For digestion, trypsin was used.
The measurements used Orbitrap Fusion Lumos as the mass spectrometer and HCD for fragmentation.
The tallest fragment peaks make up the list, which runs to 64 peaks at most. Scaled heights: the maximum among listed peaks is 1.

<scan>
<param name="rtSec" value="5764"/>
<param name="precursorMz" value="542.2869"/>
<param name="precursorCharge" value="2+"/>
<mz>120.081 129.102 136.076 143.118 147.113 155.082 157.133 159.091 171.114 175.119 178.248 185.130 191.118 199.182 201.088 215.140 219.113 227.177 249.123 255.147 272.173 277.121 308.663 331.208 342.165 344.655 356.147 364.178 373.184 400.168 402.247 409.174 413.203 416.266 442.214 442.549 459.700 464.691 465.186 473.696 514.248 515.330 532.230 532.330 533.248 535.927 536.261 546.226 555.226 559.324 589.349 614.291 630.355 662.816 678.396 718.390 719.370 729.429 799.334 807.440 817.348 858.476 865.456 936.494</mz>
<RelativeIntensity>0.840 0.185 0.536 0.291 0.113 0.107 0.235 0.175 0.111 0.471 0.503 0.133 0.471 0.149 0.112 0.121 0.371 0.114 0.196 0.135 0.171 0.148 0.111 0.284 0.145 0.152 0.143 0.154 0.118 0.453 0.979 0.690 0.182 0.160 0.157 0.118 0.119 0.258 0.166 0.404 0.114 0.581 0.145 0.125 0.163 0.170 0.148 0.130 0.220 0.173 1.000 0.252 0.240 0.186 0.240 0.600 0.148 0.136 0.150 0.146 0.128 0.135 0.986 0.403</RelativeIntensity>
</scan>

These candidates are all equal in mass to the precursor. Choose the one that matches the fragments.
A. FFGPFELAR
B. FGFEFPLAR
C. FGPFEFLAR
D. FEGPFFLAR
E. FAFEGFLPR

E

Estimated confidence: almost certain
Fragment annotation: immonium F 120.081, y1 175.119, a2 191.118, b2 219.113, y2-NH3 255.147, y2 272.173, y4 532.330, y5 589.349, y6 718.390, y7 865.456, y8 936.494